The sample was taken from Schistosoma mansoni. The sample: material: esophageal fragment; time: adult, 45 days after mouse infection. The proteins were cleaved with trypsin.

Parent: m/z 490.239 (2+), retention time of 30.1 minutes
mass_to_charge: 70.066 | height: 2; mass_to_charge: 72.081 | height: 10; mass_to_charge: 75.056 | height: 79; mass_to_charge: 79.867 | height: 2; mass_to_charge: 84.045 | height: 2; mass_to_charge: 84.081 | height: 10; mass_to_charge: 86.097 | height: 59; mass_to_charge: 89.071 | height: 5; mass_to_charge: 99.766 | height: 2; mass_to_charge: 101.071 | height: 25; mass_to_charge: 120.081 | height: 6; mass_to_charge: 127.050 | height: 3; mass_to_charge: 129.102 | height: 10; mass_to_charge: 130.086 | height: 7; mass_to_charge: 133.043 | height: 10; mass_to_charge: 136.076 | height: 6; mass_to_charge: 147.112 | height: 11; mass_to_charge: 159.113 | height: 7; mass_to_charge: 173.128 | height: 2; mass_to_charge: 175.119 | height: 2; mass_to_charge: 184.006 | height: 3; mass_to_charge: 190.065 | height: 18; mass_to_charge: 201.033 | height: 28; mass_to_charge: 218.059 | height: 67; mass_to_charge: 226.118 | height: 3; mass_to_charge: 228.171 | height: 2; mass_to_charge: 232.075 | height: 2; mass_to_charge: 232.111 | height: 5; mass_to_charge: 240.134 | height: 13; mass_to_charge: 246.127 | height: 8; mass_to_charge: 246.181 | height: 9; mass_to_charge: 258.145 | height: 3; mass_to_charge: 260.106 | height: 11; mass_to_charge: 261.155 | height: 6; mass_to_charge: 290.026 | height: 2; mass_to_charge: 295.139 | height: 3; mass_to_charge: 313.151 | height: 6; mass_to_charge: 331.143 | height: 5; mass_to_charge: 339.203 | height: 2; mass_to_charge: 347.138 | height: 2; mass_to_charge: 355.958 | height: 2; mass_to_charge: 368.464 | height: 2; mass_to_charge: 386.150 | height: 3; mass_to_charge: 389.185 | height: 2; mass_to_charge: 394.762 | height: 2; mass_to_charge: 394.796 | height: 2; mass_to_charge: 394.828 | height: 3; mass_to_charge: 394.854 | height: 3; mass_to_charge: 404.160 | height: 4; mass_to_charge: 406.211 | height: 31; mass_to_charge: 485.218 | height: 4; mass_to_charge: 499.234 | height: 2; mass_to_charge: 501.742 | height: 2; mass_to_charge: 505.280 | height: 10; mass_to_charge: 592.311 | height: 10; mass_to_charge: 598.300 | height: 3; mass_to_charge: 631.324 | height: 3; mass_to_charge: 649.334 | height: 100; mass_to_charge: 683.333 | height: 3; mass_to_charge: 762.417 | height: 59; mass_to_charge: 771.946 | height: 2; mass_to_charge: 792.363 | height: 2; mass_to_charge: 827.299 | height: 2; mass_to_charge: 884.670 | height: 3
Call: GC[Carbamidomethyl]LGSVC[Carbamidomethyl]VK
Confidence: 0.99
Modifications: carbamidomethylation on C2 and carbamidomethylation on C7
Elemental formula: C39H70N12O13S2
Share of listed intensity explained: 66%
Backbone bonds with an ion: 7 of 8
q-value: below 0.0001
Protein match: Dihydropteridine reductase (G4VCD7)
Observed mass: 978.463 Da
Fragment matches: 72.081 = immonium V | 84.081 = immonium K-NH3 | 86.097 = immonium L/I | 129.102 = y1-H2O | 130.086 = y1-NH3 | 133.043 = immonium C(cam) | 147.112 = y1 | 190.065 = a2 | 218.059 = b2 | 228.171 = y2-H2O | 232.111 = internal-VC[Carbamidomethyl]-CO | 240.134 = internal-LGS-H2O | 246.181 = y2 | 258.145 = internal-LGS | 260.106 = internal-VC[Carbamidomethyl] | 331.143 = b3 | 347.138 = internal-SVC[Carbamidomethyl] | 389.185 = y3-NH3 | 404.160 = internal-GSVC[Carbamidomethyl] | 406.211 = y3 | 505.280 = y4 | 592.311 = y5 | 631.324 = y6-H2O | 649.334 = y6 | 762.417 = y7